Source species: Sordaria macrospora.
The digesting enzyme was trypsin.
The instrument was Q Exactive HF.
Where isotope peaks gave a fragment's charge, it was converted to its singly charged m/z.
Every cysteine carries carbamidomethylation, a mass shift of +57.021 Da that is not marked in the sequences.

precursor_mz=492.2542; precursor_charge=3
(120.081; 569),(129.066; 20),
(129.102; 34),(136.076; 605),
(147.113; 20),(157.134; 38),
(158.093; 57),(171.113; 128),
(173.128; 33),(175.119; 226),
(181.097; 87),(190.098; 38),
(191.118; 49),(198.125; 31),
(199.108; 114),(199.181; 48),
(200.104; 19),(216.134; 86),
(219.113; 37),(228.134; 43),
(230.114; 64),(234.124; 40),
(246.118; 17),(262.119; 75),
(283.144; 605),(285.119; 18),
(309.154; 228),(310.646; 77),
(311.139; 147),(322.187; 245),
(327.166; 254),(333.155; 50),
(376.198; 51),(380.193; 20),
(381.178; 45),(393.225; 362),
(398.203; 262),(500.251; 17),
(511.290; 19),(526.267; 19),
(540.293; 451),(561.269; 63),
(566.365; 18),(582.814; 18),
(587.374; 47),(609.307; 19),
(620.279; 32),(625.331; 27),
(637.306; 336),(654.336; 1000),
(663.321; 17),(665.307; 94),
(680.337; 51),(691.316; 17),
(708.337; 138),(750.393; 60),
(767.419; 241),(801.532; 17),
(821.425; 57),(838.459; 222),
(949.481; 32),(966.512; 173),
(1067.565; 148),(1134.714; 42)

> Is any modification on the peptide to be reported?
No, nothing to report.

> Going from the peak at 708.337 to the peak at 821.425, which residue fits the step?
Peak-to-peak difference 113.088; matches leucine or isoleucine (L/I), residue mass 113.084.

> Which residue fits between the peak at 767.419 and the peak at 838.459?
The peaks are 71.040 apart, matching alanine (A) with residue mass 71.037.

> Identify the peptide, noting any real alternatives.
YFPTQALNFAFR (very high, 99%)

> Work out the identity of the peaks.
imm. F at 120.081; imm. Y at 136.076; y1-NH3 at 158.093; int. PT-CO at 171.113; y1 at 175.119; int. PT-H2O at 181.097; int. FA-CO at 191.118; int. PT at 199.108; int. QA at 200.104; int. FA at 219.113; int. LN at 228.134; int. TQ at 230.114; int. NF-CO at 234.124; int. NF at 262.119; a2 at 283.144; int. PTQ-H2O at 309.154; b2 at 311.139; y2 at 322.187; int. PTQ at 327.166; int. NFA at 333.155; y3-NH3 at 376.198; a3 at 380.193; y3 at 393.225; int. PTQA at 398.203; int. PTQAL at 511.290; y4 at 540.293; y10^2+ at 582.814; a5 at 609.307; b5-NH3 at 620.279; int. PTQALN at 625.331; b5 at 637.306; y5 at 654.336; a6 at 680.337; b6-NH3 at 691.316; b6 at 708.337; y6-NH3 at 750.393; y6 at 767.419; b7 at 821.425; y7 at 838.459; y8-NH3 at 949.481; y8 at 966.512; y9 at 1067.565